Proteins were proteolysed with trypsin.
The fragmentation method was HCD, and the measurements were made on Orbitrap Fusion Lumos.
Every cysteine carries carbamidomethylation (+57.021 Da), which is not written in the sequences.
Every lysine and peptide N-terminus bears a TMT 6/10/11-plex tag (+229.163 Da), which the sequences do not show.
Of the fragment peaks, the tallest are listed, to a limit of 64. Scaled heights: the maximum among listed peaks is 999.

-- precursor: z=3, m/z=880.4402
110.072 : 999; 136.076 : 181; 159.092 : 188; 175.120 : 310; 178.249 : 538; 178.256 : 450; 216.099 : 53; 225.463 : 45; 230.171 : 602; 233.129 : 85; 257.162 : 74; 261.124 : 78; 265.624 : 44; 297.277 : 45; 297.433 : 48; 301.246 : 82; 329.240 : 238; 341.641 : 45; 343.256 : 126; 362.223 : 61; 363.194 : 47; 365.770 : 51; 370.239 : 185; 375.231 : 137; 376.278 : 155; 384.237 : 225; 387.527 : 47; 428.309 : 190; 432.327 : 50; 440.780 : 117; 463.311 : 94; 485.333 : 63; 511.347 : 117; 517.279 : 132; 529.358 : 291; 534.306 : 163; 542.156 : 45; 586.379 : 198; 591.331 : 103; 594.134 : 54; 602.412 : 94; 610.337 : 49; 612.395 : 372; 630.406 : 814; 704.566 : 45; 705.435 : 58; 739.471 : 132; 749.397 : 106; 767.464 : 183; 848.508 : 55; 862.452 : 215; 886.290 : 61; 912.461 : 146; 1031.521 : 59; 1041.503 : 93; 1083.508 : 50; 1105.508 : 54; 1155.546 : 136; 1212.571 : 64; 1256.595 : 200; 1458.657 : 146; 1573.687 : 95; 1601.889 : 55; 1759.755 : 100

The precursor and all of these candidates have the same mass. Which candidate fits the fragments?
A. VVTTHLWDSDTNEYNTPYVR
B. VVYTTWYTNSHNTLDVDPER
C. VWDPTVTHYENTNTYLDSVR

Selected: A, VVTTHLWDSDTNEYNTPYVR. A count of matched b and y ions gives 18 for A, 3 for B and 2 for C.

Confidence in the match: 99%
Peaks accounted for: 175.120 y1, 534.306 y4, 749.397 y6, 912.461 y7, 1041.503 y8, 1155.546 y9, 1256.595 y10, 1458.657 y12, 1573.687 y13, 1759.755 y14, 329.240 b1, 428.309 b2, 529.358 b3, 630.406 b4, 767.464 b5, 384.237 b5²⁺, 440.780 b6²⁺, 591.331 b8²⁺, 257.162 y2-NH3, 517.279 y4-NH3, 511.347 b3-H2O, 612.395 b4-H2O, 375.231 b5-H2O²⁺, 301.246 a1, 602.412 a4, 739.471 a5, 216.099 TN internal, 233.129 PY-CO internal, 261.124 PY internal, 110.072 imm H, 136.076 imm Y, 159.092 imm W, 230.171 intact tag